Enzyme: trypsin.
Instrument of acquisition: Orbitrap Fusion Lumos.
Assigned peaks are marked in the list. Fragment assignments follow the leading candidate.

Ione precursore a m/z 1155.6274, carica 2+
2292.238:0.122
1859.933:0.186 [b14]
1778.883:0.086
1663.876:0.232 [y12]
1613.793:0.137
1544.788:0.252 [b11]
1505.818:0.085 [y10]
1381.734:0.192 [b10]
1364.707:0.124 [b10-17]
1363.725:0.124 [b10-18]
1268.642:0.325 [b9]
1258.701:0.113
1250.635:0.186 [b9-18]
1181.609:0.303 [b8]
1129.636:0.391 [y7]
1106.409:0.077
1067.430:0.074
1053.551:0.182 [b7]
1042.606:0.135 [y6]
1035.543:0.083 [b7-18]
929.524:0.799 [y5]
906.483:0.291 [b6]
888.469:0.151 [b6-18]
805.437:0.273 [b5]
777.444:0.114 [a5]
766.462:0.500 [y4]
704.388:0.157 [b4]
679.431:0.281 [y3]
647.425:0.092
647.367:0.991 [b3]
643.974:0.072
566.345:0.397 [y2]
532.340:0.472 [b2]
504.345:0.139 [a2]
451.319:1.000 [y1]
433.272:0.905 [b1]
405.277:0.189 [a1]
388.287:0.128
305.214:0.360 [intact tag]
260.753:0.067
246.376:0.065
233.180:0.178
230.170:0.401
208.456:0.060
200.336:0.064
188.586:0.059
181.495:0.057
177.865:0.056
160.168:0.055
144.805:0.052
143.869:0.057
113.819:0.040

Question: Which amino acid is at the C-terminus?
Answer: The residue is lysine (K).

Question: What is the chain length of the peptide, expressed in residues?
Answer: It contains 15 residues.

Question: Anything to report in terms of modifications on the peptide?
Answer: Reportable modification: yes; a TMTpro tag on the N-terminus and a TMTpro tag on K15.

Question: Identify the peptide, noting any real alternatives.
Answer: (+304.21)-QVDGTTFQSIYSLDK(+304.21) (confidence 99%)

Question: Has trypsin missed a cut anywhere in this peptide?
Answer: There are none.

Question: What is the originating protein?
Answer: Large ribosomal subunit protein mL62 (Mrpl58, Q8R035), residues 33 to 47.

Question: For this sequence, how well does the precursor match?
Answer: A theoretical m/z of 1155.6273 puts the error at +0.1 ppm.